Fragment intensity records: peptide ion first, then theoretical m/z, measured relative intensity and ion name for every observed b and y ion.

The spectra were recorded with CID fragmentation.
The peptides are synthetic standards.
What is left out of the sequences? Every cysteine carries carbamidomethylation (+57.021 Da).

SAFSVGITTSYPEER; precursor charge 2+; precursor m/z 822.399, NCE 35
530.257:1.00 [y4]
982.448:0.89 [y8]
1152.553:0.69 [y10]
693.320:0.64 [y5]
780.352:0.39 [y6]
881.400:0.38 [y7]
1095.532:0.16 [y9]
662.351:0.14 [b7]
1114.542:0.12 [b11]
743.365:0.11 [y13++]
763.398:0.10 [b8]
951.478:0.09 [b10]
1251.622:0.07 [y11]
304.162:0.07 [y2]
669.830:0.05 [y12++]
492.245:0.05 [b5]
626.314:0.05 [y11++]
864.446:0.04 [b9]
549.267:0.04 [b6]
1338.654:0.03 [y12]
393.177:0.02 [b4]
433.204:0.02 [y3]
1469.679:0.02 [b14]
1211.594:0.01 [b12]
306.145:0.01 [b3]
1340.637:0.01 [b13]
778.883:0.01 [y14++]
576.780:0.01 [y10++]
1485.722:0.01 [y13]
441.204:0.01 [y7++]
491.727:0.01 [y8++]
548.269:0.01 [y9++]

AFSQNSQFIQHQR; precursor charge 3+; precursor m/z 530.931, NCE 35
686.839:1.00 [y11++]
579.294:0.09 [y9++]
522.273:0.08 [y8++]
219.113:0.05 [b2]
643.323:0.05 [y10++]
760.374:0.02 [y12++]
635.278:0.02 [b6]
478.757:0.02 [y7++]
440.236:0.01 [y3]
414.727:0.01 [y6++]
568.295:0.01 [y4]
306.145:0.01 [b3]
548.246:0.01 [b5]
681.379:0.01 [y5]
303.178:0.01 [y2]
434.203:0.01 [b4]
644.807:0.01 [b11++]
341.193:0.01 [y5++]
828.448:0.01 [y6]
910.405:0.01 [b8]
763.337:0.01 [b7]
175.119:0.01 [y1]
1151.548:0.01 [b10]
956.506:0.01 [y7]
708.836:0.01 [b12++]
1157.581:0.01 [y9]

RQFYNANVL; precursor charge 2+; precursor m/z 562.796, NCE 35
497.249:1.00 [b8++]
894.422:0.08 [b7]
447.714:0.07 [b7++]
993.490:0.03 [b8]
780.379:0.02 [b6]
231.170:0.02 [y2]
709.342:0.02 [b5]
595.299:0.01 [b4]
345.213:0.01 [y3]
530.293:0.01 [y5]
285.167:0.01 [b2]
432.235:0.01 [b3]
693.357:0.01 [y6]
416.250:0.01 [y4]
840.425:0.01 [y7]
390.693:0.01 [b6++]
968.484:0.01 [y8]
298.153:0.01 [b4++]
355.174:0.01 [b5++]

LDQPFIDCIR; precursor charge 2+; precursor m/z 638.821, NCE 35
920.466:1.00 [y7]
563.261:0.30 [y4]
524.766:0.24 [y8++]
357.177:0.17 [b3]
714.382:0.10 [b6]
676.345:0.08 [y5]
823.413:0.06 [y6]
460.737:0.06 [y7++]
448.234:0.06 [y3]
601.298:0.04 [b5]
582.279:0.03 [y9++]
229.118:0.03 [b2]
829.409:0.03 [b7]
1102.524:0.02 [b9]
1048.524:0.02 [y8]
412.210:0.02 [y6++]
288.203:0.01 [y2]
454.230:0.01 [b4]
989.440:0.01 [b8]
1163.551:0.01 [y9]

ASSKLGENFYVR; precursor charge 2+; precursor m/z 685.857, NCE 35
884.426:1.00 [y7]
997.510:0.63 [y8]
606.822:0.29 [y10++]
487.287:0.20 [b5]
698.362:0.18 [y5]
563.306:0.17 [y9++]
827.405:0.10 [y6]
650.338:0.08 [y11++]
673.352:0.06 [b7]
437.251:0.05 [y3]
584.319:0.05 [y4]
1196.595:0.05 [b11]
374.203:0.04 [b4]
544.309:0.03 [b6]
934.463:0.02 [b9]
1125.605:0.02 [y9]
274.187:0.02 [y2]
1097.526:0.02 [b10]
787.394:0.02 [b8]
1212.637:0.01 [y10]
549.267:0.01 [b10++]
499.259:0.01 [y8++]
442.717:0.01 [y7++]
467.735:0.01 [b9++]
414.206:0.01 [y6++]
337.179:0.01 [b7++]
246.108:0.01 [b3]
394.201:0.01 [b8++]
1299.669:0.01 [y11]

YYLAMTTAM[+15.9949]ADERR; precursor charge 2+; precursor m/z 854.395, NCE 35
460.263:1.00 [y3]
331.220:0.34 [y2]
1248.527:0.19 [b11]
793.362:0.18 [y6]
642.296:0.16 [b5]
511.255:0.15 [b4]
327.134:0.15 [b2]
440.218:0.13 [b3]
1533.671:0.12 [b13]
575.290:0.12 [y4]
483.227:0.12 [y8++]
634.790:0.11 [y11++]
915.428:0.11 [b8]
691.332:0.11 [y12++]
844.391:0.10 [b7]
743.343:0.09 [b6]
767.339:0.07 [b13++]
646.327:0.07 [y5]
1377.570:0.06 [b12]
1268.572:0.06 [y11]
1066.495:0.04 [y9]
432.703:0.04 [y7++]
599.271:0.04 [y10++]
1062.464:0.03 [b9]
864.399:0.03 [y7]
965.447:0.01 [y8]
1197.535:0.01 [y10]

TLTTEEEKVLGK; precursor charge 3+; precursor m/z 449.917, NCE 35
567.306:1.00 [y10++]
215.139:0.10 [b2]
516.782:0.05 [y9++]
337.216:0.03 [y6++]
466.258:0.01 [y8++]
466.732:0.01 [b8++]
623.848:0.01 [y11++]
316.187:0.01 [b3]
416.287:0.01 [y4]
572.808:0.01 [b10++]
317.218:0.01 [y3]
601.319:0.01 [b11++]
401.737:0.01 [y7++]
417.234:0.01 [b4]
675.320:0.01 [b6]
673.424:0.01 [y6]
147.113:0.01 [y1]
931.509:0.01 [y8]
546.277:0.01 [b5]
204.134:0.01 [y2]
272.694:0.01 [y5++]
804.362:0.01 [b7]
932.457:0.01 [b8]
1032.557:0.01 [y9]
1031.526:0.01 [b9]

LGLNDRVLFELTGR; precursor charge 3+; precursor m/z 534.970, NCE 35
745.410:1.00 [y13++]
722.383:0.81 [y6]
660.357:0.73 [y11++]
716.899:0.67 [y12++]
446.272:0.67 [y4]
579.319:0.64 [b10++]
575.315:0.52 [y5]
441.264:0.42 [b8++]
333.188:0.40 [y3]
635.861:0.30 [b11++]
361.695:0.30 [y6++]
514.798:0.29 [b9++]
768.436:0.25 [b7]
881.520:0.23 [b8]
603.336:0.16 [y10++]
686.385:0.15 [b12++]
232.140:0.14 [y2]
384.722:0.11 [b7++]
418.237:0.10 [y7++]
835.467:0.09 [y7]
545.822:0.07 [y9++]
1028.589:0.07 [b9]
513.267:0.05 [b5]
669.368:0.04 [b6]
398.240:0.04 [b4]
284.197:0.03 [b3]
1157.631:0.03 [b10]
171.113:0.03 [b2]
175.119:0.03 [y1]
335.188:0.02 [b6++]
223.640:0.02 [y4++]
288.161:0.02 [y5++]
714.896:0.01 [b13++]
934.536:0.01 [y8]
167.098:0.01 [y3++]
1270.715:0.01 [b11]

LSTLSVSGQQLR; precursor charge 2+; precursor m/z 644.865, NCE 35
688.374:1.00 [y6]
688.388:1.00 [b7]
601.342:0.69 [y5]
601.356:0.69 [b6]
874.474:0.59 [y8]
787.442:0.37 [y7]
544.320:0.24 [y4]
544.807:0.24 [y10++]
1114.610:0.14 [b11]
416.262:0.13 [y3]
288.203:0.06 [y2]
415.255:0.06 [b4]
987.558:0.05 [y9]
1088.606:0.04 [y10]
1001.526:0.04 [b10]
588.323:0.04 [y11++]
302.171:0.04 [b3]
873.468:0.03 [b9]
502.287:0.03 [b5]
745.409:0.02 [b8]
437.741:0.02 [y8++]
494.283:0.02 [y9++]
201.123:0.01 [b2]
394.225:0.01 [y7++]
1175.638:0.01 [y11]

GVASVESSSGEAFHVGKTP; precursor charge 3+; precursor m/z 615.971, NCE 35
716.839:1.00 [y14++]
717.341:1.00 [b8]
845.408:0.93 [y17++]
809.889:0.49 [y16++]
766.373:0.30 [y15++]
652.318:0.29 [y13++]
521.769:0.09 [y10++]
565.285:0.07 [y11++]
414.235:0.07 [b5]
865.921:0.06 [b18++]
543.277:0.04 [b6]
315.166:0.03 [b4]
428.737:0.03 [y8++]
228.134:0.03 [b3]
630.309:0.02 [b7]
608.801:0.02 [y12++]
815.397:0.02 [b17++]
493.259:0.02 [y9++]
804.373:0.02 [b9]
402.235:0.01 [y4]
217.118:0.01 [y2]
990.437:0.01 [b11]
501.303:0.01 [y5]
673.305:0.01 [b14++]
393.219:0.01 [y7++]
638.362:0.01 [y6]
319.685:0.01 [y6++]
861.395:0.01 [b10]
785.430:0.01 [y7]
1216.596:0.01 [y12]
1061.475:0.01 [b12]
1208.543:0.01 [b13]
345.213:0.01 [y3]
751.350:0.01 [b16++]
1042.532:0.01 [y10]
985.510:0.01 [y9]
1129.564:0.01 [y11]
1345.602:0.01 [b14]
1501.692:0.01 [b16]
1303.628:0.01 [y13]
251.155:0.01 [y5++]

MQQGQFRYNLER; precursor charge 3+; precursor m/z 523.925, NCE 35
655.834:1.00 [y10++]
719.863:1.00 [y11++]
720.313:1.00 [b6]
260.106:0.39 [b2]
388.165:0.09 [b3]
499.264:0.06 [y7++]
425.730:0.05 [y6++]
694.352:0.04 [y5]
417.246:0.03 [y3]
698.327:0.03 [b11++]
438.711:0.02 [b7++]
175.119:0.02 [y1]
573.245:0.02 [b5]
531.289:0.02 [y4]
304.162:0.01 [y2]
445.186:0.01 [b4]
577.264:0.01 [b9++]
633.806:0.01 [b10++]
347.680:0.01 [y5++]
876.414:0.01 [b7]
266.148:0.01 [y4++]
850.453:0.01 [y6]
1266.605:0.01 [b10]
1153.521:0.01 [b9]
1039.478:0.01 [b8]
1125.580:0.01 [y8]
1182.601:0.01 [y9]
152.584:0.01 [y2++]
520.243:0.01 [b8++]
997.521:0.01 [y7]

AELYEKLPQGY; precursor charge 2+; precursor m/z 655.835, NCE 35
847.456:1.00 [b7]
464.214:0.96 [y4]
834.436:0.72 [y7]
555.795:0.64 [y9++]
997.499:0.54 [y8]
705.393:0.42 [y6]
577.298:0.28 [y5]
314.171:0.24 [b3]
606.277:0.21 [b5]
734.372:0.20 [b6]
1072.567:0.20 [b9]
1110.583:0.19 [y9]
536.787:0.19 [b9++]
565.298:0.17 [b10++]
477.234:0.15 [b4]
201.087:0.10 [b2]
239.103:0.07 [y2]
944.509:0.06 [b8]
499.253:0.03 [y8++]
1129.589:0.02 [b10]
620.316:0.02 [y10++]
367.161:0.02 [y3]
472.758:0.01 [b8++]
353.200:0.01 [y6++]
424.232:0.01 [b7++]
1239.626:0.01 [y10]
182.081:0.01 [y1]

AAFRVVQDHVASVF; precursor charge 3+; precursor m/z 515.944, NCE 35
690.873:1.00 [b13++]
166.086:0.28 [y1]
597.823:0.08 [b11++]
702.375:0.05 [y12++]
451.722:0.02 [y8++]
265.155:0.02 [y2]
562.304:0.01 [b10++]
501.256:0.01 [y9++]
352.187:0.01 [y3]
446.251:0.01 [b4]
322.698:0.01 [b6++]
386.727:0.01 [b7++]
902.437:0.01 [y8]
444.240:0.01 [b8++]
545.319:0.01 [b5]
659.351:0.01 [y6]
774.378:0.01 [y7]
423.224:0.01 [y4]
628.841:0.01 [y11++]
644.388:0.01 [b6]
522.292:0.01 [y5]
887.473:0.01 [b8]
772.446:0.01 [b7]
550.790:0.01 [y10++]
330.179:0.01 [y6++]
290.150:0.01 [b3]
273.163:0.01 [b5++]
1024.532:0.01 [b9]
387.693:0.01 [y7++]
1194.638:0.01 [b11]
1001.505:0.01 [y9]